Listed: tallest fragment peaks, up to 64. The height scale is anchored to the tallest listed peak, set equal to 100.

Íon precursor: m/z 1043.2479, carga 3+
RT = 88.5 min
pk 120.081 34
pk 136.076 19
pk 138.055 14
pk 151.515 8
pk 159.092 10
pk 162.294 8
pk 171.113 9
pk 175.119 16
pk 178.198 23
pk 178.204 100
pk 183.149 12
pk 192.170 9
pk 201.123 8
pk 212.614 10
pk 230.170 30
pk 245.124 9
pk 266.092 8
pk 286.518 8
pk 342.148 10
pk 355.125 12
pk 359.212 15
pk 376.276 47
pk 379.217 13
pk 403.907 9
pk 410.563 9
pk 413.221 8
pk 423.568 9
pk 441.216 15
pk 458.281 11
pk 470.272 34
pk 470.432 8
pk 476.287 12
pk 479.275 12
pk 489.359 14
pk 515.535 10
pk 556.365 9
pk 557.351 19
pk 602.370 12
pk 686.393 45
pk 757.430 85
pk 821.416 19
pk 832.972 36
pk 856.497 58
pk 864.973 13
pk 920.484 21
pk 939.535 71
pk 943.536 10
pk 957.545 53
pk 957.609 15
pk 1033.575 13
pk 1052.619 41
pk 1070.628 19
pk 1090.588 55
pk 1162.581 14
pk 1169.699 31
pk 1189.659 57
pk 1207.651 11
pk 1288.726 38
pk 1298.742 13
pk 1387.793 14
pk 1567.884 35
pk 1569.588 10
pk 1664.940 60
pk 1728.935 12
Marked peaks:
mz,ion
175.12,y1 +R
821.42,y7
920.48,y8 +V
1033.58,y9 +I
1090.59,y10 +G
1189.66,y11 +V
1288.73,y12 +V
1387.79,y13 +V
1728.94,y16 +PPM[Oxidation]
864.97,y16++
359.21,b1 +[TMT6plex]-E
458.28,b2 +V
557.35,b3 +V
686.39,b4 +E
757.43,b5 +A
856.50,b6 +V
957.55,b7 +T
1070.63,b8 +I
1169.70,b9 +V
1298.74,b10 +E
1567.88,y15-CH4SO
1664.94,y16-CH4SO
832.97,y16-CH4SO++
939.54,b7-H2O
1052.62,b8-H2O
171.11,int AV
201.12,int VT
342.15,int PPM[Oxidation]
441.22,int PPM[Oxidation]V
136.08,imm(Y)
230.17,intact tag
Candidates:
#1 [TMT6plex]-EVVEAVTIVETPPM[Oxidation]VVVGIVGYVETPR, near certain
Mods: a TMT 6/10/11-plex tag on the N-terminus and oxidation on M14
Monoisotopic mass: 3126.7089 Da
Precursor mass error: +4.1 ppm
Matched intensity: 64%
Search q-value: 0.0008
From protein: Large ribosomal subunit protein uL3 (Rpl3, P27659)
Residues: 71-97
Protein's organism: Mus musculus
Order not fixed by the main ion series: P12-M14, G21-P26

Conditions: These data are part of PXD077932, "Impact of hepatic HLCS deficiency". Species of origin: Mus musculus. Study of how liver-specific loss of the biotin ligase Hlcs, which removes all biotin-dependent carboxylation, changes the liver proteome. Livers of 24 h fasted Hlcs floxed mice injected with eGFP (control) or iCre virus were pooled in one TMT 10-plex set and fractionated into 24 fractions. Experimental condition: run type: fraction series; material: liver; genotype: Hlcs floxed; time: 24 h fasted; tmt mix: eGFP-injected control and iCre-injected Hlcs liver knockout; fraction: 4. The peptides result from digestion with trypsin. For these measurements the instrument was Orbitrap Fusion Lumos and fragmentation was done by HCD.